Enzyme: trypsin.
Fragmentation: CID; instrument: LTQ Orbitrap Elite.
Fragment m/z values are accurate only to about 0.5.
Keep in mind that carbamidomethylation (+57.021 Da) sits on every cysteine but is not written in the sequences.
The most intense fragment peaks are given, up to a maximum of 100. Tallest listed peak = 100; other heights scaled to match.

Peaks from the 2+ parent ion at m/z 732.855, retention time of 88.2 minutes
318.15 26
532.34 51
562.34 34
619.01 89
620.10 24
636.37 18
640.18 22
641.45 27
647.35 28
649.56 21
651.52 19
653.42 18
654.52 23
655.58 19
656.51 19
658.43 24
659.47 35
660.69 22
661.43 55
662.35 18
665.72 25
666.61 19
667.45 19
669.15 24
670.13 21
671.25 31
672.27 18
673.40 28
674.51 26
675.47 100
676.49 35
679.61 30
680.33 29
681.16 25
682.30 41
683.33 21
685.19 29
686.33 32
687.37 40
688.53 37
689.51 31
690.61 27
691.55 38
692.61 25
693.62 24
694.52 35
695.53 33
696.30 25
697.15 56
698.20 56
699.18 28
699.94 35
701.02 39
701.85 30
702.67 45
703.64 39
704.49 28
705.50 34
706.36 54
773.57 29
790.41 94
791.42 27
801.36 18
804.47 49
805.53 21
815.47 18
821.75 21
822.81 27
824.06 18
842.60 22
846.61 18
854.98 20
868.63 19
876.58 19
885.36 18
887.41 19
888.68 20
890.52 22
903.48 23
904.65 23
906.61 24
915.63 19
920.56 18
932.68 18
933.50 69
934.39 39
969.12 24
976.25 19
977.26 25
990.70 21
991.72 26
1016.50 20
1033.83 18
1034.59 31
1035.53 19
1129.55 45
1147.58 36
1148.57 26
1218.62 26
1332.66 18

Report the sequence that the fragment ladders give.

The precursor's neutral mass is 1463.695 Da, given m/z 732.855 and charge 2+.

The y-ion series, read from the C-terminus, with a start of 19.018 (water plus a proton):
y? 318.15: +299.13 = a gap that may be L/I + W (this step gives no order)
y? 532.34: +214.19 = a gap that may be D + V, or L/I + T (this step gives no order)
y? 661.43: +129.09 = E
y? 790.41: +128.98 = E
y? 903.48: +113.07 = L/I
MH+ minus the last y ion: 561.22 = a stretch of undetermined residues

b ladder (N-terminus first), start = proton (1.007):
b? 562.34: +561.33 = a stretch of undetermined residues
b? 675.47: +113.13 = L/I
b? 804.47: +129.00 = E
b? 933.50: +129.03 = E
b? 1034.59: +101.09 = T
b? 1147.58: +112.99 = L/I
b? 1218.62: +71.04 = A
b? 1332.66: +114.04 = N
From the final b ion to the whole peptide (MH+ minus water): 114.03 = N

Sequence with mass gaps: <561.33>LEETLANN. Each L may be isoleucine.

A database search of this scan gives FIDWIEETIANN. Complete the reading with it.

561.33 = FIDW (calculated 561.259)
Total: 1463.693 Da calculated, 1463.695 Da from the precursor.

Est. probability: 0.99
Peak labels: 675.47: b5 | 790.41: y7 | 933.50: b7 | 661.43: y6 | 532.34: y5 | 804.47: b6 | 934.39: b7 13C | 1147.58: b9 | 676.49: b5 13C | 562.34: b4 | 1034.59: b8 | 647.35: a5 | 791.42: y7 13C | 1148.57: b9 13C | 318.15: y3 | 1218.62: b10 | 903.48: y8 | 805.53: b6 13C | 1016.50: b8-H2O | 1035.53: b8 13C | 1332.66: b11 | 662.35: y6 13C